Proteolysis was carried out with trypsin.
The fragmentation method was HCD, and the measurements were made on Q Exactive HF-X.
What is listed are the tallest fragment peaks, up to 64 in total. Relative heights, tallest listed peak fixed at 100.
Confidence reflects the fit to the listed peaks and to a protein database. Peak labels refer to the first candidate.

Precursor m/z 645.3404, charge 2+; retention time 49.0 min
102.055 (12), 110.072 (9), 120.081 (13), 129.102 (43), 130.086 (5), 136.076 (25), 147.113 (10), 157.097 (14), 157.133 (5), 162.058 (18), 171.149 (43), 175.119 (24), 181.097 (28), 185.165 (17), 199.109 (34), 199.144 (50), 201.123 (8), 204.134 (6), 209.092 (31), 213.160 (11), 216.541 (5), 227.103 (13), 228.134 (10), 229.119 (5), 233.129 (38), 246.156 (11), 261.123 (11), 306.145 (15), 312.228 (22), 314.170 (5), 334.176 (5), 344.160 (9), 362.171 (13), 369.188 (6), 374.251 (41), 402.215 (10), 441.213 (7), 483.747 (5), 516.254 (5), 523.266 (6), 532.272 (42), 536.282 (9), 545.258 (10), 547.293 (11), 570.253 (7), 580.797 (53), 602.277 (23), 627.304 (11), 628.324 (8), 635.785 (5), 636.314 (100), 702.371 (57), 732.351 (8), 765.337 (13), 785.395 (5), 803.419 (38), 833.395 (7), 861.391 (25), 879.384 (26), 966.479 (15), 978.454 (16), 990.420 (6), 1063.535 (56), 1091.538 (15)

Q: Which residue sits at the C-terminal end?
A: Lysine, symbol K.

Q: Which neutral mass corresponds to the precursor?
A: The m/z less the proton mass (1.00728), all multiplied by 2, is 1288.666 Da.

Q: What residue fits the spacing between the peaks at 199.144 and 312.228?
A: The gap amounts to 113.084; the matching residue is leucine or isoleucine (L/I) at residue mass 113.084.

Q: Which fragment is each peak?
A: 147.113 y1 +K, 204.134 y2 +G, 545.258 y5 +PDE, 602.277 y6 +G, 765.337 y7 +Y, 879.384 y8 +N, 978.454 y9 +V, 1091.538 y10 +L, 199.144 b2 +VV, 312.228 b3 +L, 129.102 y1-H2O, 130.086 y1-NH3, 171.149 a2, 102.055 immonium E, 136.076 immonium Y

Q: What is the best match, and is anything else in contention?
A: VVLVNYGPDEGK - confident, 99%

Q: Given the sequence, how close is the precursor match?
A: Against the calculated m/z of 645.3404, the error is -0.1 ppm.